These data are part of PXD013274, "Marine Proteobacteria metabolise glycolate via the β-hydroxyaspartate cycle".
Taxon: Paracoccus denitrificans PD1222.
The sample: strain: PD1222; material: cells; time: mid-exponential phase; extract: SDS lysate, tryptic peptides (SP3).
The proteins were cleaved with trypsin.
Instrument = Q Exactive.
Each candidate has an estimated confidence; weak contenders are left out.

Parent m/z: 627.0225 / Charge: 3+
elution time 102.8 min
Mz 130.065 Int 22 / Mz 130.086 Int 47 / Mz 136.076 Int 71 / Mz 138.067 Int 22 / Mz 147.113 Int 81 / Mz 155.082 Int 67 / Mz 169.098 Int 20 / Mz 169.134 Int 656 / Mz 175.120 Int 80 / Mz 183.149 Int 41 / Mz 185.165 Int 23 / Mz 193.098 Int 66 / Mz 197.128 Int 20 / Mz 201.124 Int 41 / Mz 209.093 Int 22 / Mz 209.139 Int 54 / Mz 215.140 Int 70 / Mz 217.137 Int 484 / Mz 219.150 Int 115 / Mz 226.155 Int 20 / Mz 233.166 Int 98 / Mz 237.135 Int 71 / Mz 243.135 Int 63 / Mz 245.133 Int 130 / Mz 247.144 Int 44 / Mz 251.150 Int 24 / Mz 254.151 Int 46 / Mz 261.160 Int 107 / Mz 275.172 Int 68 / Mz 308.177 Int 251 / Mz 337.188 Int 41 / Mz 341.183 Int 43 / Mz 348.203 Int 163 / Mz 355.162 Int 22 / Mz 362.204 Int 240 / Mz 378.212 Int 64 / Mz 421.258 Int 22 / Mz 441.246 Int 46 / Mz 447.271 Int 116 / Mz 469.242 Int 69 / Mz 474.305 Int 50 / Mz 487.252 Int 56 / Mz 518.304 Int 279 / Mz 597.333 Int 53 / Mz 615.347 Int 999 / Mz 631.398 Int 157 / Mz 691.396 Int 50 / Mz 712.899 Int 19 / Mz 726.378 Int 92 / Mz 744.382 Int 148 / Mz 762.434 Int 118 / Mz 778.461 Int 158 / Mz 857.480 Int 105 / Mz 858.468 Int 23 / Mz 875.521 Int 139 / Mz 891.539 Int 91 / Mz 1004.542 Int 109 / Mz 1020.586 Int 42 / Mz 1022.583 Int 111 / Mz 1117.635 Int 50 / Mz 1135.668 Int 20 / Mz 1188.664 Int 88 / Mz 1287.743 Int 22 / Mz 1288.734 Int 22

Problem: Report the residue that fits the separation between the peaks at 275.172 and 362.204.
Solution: The gap amounts to 87.032; the matching residue is serine (S) at residue mass 87.032.

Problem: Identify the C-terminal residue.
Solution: Lysine, i.e. K.

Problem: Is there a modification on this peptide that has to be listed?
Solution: The answer is no.

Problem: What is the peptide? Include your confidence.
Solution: LMPLHVAIFLEPGVSGAK, 0.99

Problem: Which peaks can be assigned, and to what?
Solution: {"130.086": "y1-NH3", "147.113": "y1", "155.082": "PG internal", "201.124": "y2-NH3", "209.139": "HV-CO internal", "215.140": "LE-CO internal", "217.137": "a2", "233.166": "IF-CO internal", "237.135": "HV internal", "243.135": "LE internal", "245.133": "b2", "251.150": "LH internal", "254.151": "PGV internal", "261.160": "IF internal", "275.172": "y3", "308.177": "y7++", "341.183": "PGVS internal", "348.203": "PLH internal", "362.204": "y4", "421.258": "LHVA internal", "447.271": "PLHV internal", "469.242": "PGVSGA internal", "597.333": "y7-H2O", "615.347": "y7", "631.398": "PLHVAI internal", "691.396": "b6", "712.899": "y14++", "726.378": "y8-H2O", "744.382": "y8", "762.434": "b7", "857.480": "y9", "875.521": "b8", "1004.542": "y10", "1022.583": "b9", "1117.635": "y11", "1135.668": "b10", "1188.664": "y12", "1287.743": "y13"}

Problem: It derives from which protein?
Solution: 4-hydroxy-tetrahydrodipicolinate synthase (dapA, A1AZX2), residues 236 to 253.

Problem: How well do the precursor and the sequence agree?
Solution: Calculation gives m/z 627.0219, hence an error of +1.0 ppm.